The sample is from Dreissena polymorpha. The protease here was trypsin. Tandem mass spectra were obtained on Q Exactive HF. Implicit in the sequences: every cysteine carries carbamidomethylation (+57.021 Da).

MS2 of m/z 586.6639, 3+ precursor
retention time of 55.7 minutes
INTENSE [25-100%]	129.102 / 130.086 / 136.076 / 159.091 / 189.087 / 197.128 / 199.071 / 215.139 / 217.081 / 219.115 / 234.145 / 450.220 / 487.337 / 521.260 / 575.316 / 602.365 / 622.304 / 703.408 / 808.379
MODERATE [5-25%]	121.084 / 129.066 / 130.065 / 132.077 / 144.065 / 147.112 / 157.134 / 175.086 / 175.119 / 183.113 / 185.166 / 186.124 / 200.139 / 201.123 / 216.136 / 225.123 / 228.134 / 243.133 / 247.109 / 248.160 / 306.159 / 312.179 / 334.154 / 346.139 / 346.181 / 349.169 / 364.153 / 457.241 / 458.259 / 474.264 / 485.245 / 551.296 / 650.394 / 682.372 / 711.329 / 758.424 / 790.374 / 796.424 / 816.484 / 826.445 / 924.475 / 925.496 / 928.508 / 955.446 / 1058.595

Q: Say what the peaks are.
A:
147.112 → y1
487.337 → y4
602.365 → y5
703.408 → y6
816.484 → y7
1058.595 → y9
650.394 → y11^2
758.424 → y13^2
243.133 → b2
129.102 → y1-H2O
130.086 → y1-NH3
200.139 → y3-NH3^2
225.123 → b2-H2O
682.372 → b6-H2O
796.424 → b7-H2O
924.475 → b8-H2O
215.139 → a2
457.241 → int NQLT
458.259 → int LSEK

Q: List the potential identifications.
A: ELSEKLNQLTDAIRK (prob. 99%)

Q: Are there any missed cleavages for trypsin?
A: The number of missed sites is 2: after K5 and R14.

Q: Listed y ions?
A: y1, y4, y5, y6, y7, y9, y11 and y13.